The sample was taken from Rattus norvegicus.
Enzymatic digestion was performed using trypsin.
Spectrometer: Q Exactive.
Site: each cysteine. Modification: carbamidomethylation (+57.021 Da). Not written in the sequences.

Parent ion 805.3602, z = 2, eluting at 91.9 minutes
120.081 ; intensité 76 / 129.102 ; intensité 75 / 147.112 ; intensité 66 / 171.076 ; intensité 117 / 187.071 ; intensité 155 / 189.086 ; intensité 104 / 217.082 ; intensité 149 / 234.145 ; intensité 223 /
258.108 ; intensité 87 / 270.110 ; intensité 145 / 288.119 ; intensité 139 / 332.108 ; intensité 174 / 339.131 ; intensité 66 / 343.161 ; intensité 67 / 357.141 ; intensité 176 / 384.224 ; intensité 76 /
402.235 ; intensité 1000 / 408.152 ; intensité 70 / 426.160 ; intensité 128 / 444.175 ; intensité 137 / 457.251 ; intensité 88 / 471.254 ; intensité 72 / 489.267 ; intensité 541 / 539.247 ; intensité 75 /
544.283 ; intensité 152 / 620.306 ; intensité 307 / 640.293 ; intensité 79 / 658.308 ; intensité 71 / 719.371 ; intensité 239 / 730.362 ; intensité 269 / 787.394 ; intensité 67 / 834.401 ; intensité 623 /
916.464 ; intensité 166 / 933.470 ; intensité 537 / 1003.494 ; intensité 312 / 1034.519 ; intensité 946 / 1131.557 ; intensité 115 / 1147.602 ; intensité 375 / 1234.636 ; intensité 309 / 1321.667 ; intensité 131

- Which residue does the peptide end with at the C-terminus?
  The residue is arginine (R).

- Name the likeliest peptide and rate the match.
  SEDFQSSVWSGPAGR [highly likely]

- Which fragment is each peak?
  imm(F) (120.081), a_2 (189.086), b_2 (217.082), b_3 (332.108), y_5 (457.251), y_6 (544.283), y_7 (730.362), y_9 (916.464), y_10 (1003.494), y_11 (1131.557)
Probable second peptide in the scan: ADTSSLTVDVMSPASK, charge 2, m/z 804.89; its peaks: y_1 (147.112), b_2 (187.071), y_2 (234.145), b_3 (288.119), y_4 (402.235), y_5 (489.267), y_6 (620.306), y_7 (719.371), y_8 (834.401), y_9 (933.470), y_10 (1034.519), y_11 (1147.602), y_12 (1234.636), y_13 (1321.667)